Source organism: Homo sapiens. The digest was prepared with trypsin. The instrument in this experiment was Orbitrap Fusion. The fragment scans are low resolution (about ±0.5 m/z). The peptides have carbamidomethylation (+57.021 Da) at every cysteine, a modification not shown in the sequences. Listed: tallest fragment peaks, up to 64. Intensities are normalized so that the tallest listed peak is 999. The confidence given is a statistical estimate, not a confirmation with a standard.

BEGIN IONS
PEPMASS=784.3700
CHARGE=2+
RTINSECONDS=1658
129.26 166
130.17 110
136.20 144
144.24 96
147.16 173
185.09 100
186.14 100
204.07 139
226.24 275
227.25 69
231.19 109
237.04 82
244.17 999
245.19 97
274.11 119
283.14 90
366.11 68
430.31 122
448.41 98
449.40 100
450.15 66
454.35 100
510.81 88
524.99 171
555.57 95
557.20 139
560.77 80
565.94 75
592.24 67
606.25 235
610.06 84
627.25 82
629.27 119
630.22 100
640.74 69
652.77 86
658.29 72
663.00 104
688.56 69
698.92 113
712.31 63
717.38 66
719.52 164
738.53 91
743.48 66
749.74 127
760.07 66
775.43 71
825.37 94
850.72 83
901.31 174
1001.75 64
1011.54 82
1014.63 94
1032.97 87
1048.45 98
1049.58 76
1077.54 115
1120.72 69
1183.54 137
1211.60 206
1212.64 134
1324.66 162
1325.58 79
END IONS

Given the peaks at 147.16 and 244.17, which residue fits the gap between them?
The observed gap, 97.01, agrees with the residue mass of proline (P), 97.05.

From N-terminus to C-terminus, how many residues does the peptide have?
12 amino acid residues.

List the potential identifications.
1) YFHHNSDFYIPK - near certain, 99%

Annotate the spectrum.
129.26 y1-H2O, 147.16 y1, 226.24 y2-H2O, 244.17 y2, 283.14 a2, 430.31 b3-H2O, 448.41 b3, 557.20 a4, 560.77 y9²⁺, 629.27 y10²⁺, 663.00 b10²⁺, 775.43 precursor-H2O²⁺, 901.31 b7, 1048.45 b8, 1049.58 b8 isotope, 1120.72 y9, 1183.54 a9, 1211.60 b9, 1212.64 b9 isotope, 1324.66 b10, 1325.58 b10 isotope

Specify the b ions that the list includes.
b3, b7, b8, b9 and b10.